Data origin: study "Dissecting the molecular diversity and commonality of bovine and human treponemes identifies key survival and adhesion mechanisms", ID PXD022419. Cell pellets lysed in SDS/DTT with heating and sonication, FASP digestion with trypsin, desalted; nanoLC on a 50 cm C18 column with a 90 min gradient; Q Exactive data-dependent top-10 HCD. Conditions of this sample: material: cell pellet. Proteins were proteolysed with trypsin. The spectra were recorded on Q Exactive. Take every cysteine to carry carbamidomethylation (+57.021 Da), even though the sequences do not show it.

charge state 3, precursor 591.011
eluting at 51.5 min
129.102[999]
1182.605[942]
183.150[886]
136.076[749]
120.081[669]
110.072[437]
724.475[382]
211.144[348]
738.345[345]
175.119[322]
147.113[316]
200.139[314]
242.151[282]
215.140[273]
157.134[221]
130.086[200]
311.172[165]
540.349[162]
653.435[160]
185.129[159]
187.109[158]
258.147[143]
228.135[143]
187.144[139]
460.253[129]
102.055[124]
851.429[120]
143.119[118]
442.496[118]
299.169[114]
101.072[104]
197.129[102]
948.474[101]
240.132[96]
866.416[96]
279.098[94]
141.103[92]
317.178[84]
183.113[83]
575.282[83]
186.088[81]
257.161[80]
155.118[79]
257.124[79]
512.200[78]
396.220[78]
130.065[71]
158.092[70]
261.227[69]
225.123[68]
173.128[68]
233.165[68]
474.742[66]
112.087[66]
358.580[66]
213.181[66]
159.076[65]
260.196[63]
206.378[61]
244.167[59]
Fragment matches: 101.072: Q immonium, 129.102: y1-H2O, 130.086: y1-NH3, 136.076: Y immonium, 147.113: y1, 257.161: y2-H2O, 258.147: y2-NH3, 460.253: y4, 474.742: y8^2, 540.349: b5, 575.282: y5, 653.435: b6, 724.475: b7, 738.345: y6, 851.429: y7, 948.474: y8
Assignment: KLQVAIAVPIYDANQK, 0.99
Modifications: none
Explained intensity: 35%
Bond coverage: 9 of 15
Measured neutral mass: 1770.011 Da